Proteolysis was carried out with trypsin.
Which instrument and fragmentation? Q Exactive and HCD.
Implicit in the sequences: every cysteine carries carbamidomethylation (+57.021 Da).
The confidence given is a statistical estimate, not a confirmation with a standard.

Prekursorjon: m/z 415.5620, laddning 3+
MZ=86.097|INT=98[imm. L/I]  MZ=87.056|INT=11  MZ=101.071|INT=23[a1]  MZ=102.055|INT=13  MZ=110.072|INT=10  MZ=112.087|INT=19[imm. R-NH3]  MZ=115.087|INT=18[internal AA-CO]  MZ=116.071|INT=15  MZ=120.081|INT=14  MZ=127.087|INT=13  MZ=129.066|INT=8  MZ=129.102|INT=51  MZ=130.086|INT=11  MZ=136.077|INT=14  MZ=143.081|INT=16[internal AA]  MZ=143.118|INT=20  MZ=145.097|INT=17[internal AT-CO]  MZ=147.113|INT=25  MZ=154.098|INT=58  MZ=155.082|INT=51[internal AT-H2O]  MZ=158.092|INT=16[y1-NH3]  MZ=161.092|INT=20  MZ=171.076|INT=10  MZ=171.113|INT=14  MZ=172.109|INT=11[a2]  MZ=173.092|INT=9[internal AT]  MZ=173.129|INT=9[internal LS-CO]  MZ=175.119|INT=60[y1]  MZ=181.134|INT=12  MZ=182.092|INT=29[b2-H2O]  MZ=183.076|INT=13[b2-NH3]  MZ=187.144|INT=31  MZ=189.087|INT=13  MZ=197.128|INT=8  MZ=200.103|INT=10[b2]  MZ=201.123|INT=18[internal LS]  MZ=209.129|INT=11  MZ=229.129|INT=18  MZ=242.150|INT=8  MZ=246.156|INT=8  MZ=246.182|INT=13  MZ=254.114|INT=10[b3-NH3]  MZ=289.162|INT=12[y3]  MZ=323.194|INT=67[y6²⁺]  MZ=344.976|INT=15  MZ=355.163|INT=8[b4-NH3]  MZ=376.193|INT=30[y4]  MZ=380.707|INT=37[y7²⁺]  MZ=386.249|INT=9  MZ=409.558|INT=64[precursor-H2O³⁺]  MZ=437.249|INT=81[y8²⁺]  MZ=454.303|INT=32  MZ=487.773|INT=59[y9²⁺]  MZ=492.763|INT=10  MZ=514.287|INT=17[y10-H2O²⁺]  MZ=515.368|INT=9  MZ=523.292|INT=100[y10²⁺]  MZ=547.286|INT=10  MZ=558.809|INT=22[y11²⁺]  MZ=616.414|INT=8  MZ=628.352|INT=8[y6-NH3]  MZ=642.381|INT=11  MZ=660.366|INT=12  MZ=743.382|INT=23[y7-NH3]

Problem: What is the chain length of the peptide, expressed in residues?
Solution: Peptide length = 12 residues.

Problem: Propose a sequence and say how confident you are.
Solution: QAATLDRLSGGR, almost certain, 99%

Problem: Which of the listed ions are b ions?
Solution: b2.